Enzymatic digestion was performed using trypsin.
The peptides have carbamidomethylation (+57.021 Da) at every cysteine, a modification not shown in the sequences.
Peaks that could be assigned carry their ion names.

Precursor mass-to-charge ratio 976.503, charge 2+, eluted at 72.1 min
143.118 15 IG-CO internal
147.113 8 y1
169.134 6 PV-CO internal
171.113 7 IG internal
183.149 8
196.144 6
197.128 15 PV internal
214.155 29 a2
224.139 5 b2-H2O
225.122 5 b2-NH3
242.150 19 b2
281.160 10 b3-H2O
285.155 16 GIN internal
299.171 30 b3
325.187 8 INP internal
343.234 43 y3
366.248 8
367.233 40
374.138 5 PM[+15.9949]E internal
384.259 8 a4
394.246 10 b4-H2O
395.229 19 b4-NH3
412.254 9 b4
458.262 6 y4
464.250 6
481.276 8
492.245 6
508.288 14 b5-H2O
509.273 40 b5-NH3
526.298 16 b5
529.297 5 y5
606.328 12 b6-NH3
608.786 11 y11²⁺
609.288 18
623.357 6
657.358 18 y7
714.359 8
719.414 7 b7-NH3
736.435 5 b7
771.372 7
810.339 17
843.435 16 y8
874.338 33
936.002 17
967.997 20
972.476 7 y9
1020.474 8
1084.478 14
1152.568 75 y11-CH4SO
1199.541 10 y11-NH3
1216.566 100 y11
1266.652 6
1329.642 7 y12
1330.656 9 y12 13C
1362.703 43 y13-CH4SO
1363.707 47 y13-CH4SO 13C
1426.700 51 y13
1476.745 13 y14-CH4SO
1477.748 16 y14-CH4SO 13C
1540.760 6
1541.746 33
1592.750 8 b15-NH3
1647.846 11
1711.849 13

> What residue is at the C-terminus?
That is lysine (K).

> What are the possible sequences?
QIGINPLPM[+15.9949]EWGAADPVK
Estimated probability: 0.99

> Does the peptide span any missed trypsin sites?
None were missed.

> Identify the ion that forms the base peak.
The signal at m/z 1216.566 is annotated y11: the last 11 residues (PMEWGAADPVK), charge 1+.

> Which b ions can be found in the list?
b2, b3, b4, b5 and b7.